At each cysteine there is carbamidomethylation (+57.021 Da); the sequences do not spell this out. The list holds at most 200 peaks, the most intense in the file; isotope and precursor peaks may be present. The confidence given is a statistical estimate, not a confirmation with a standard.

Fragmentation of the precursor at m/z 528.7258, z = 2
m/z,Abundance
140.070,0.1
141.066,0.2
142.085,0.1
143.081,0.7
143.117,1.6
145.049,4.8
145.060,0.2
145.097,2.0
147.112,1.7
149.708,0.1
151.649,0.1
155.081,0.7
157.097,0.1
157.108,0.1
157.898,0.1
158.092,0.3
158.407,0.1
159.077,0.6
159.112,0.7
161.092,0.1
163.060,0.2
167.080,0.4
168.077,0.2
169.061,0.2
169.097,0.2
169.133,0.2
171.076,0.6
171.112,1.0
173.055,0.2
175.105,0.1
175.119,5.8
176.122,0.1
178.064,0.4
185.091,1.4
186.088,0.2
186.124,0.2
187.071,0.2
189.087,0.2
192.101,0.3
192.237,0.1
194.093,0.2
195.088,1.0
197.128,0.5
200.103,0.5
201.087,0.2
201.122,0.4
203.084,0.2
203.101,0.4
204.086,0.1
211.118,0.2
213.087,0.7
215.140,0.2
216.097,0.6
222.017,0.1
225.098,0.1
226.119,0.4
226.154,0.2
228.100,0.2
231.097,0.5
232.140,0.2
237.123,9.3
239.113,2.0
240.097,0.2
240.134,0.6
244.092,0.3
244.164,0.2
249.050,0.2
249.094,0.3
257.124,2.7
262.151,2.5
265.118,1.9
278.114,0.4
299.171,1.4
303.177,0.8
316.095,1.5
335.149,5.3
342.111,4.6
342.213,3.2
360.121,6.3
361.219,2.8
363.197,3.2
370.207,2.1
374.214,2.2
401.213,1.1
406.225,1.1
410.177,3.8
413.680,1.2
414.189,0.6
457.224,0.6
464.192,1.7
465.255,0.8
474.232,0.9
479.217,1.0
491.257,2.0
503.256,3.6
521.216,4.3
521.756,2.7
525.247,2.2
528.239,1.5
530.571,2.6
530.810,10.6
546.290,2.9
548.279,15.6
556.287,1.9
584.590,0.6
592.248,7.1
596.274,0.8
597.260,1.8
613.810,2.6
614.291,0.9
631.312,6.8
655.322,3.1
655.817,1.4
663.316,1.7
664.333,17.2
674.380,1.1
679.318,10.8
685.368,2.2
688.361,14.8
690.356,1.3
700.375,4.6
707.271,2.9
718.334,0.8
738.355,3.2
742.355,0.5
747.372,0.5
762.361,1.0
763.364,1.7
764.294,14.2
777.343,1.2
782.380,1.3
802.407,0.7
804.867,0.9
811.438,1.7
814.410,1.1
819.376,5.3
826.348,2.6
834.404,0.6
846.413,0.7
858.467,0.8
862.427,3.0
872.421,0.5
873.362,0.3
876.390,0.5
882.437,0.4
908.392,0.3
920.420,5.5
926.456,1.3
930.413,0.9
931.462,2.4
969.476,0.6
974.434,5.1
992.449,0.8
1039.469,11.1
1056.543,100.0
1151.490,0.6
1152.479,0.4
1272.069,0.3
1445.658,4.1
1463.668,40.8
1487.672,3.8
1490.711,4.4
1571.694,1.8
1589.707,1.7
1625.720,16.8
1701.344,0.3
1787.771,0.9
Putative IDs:
- ETM[+15.9949]MGQTSR | 90%
Chemical formula: C39H69N13O17S2
Theoretical neutral mass: 1055.4376 Da
Bond coverage: 7 of 8
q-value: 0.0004
Observed mass: 1055.437 Da
Order taken from the database: E1-T2
Peak assignments: y1-H2O 157.108; y1-NH3 158.092; y1 175.119; y1 13C 176.122; a2 203.101; b2-H2O 213.087; b2 231.097; y2 262.151; b3-H2O 360.121; y3 363.197; y7(2+) 413.680; y4-NH3 474.232; y4 491.257; y5 548.279; y6 679.318; y7 826.348

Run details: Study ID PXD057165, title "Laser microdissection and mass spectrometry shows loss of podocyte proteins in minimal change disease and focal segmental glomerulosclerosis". Source organism: Homo sapiens. Digestion enzyme: trypsin. The measurements were made on Q Exactive.